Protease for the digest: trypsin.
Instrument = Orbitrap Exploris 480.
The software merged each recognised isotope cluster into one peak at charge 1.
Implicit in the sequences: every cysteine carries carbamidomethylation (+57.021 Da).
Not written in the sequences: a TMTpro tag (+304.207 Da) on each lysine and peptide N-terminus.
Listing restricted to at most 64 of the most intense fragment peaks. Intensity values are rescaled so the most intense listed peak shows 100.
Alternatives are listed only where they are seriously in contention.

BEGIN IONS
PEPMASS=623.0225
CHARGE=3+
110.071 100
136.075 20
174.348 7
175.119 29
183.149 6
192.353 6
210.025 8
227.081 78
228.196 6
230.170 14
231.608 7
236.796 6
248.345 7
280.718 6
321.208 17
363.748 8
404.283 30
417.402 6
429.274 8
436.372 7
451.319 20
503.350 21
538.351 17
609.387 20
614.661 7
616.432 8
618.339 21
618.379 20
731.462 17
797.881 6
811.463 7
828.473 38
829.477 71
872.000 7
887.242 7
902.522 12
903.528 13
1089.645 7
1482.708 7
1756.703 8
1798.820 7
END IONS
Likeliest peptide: VVLDGNHPLAGMALR
Posterior probability: 99%
Other candidates: none close
Modified residues: only the fixed ones
Chemical formula: C76[13C]7H140N22[15N]2O22S
Monoisotopic mass: 1866.0470 Da
Intensity explained: 40%
Cleavages seen: 8 of 14
Order not fixed by the main ion series: G5-N6, P8-L9, A10-L14
Annotated peaks: 175.119 is y1+; 618.339 is y6+; 828.473 is y8+; 404.283 is b1+; 503.350 is b2+; 616.432 is b3+; 731.462 is b4+; 902.522 is b6+; 110.071 is imm(H); 903.528 is b6+ iso1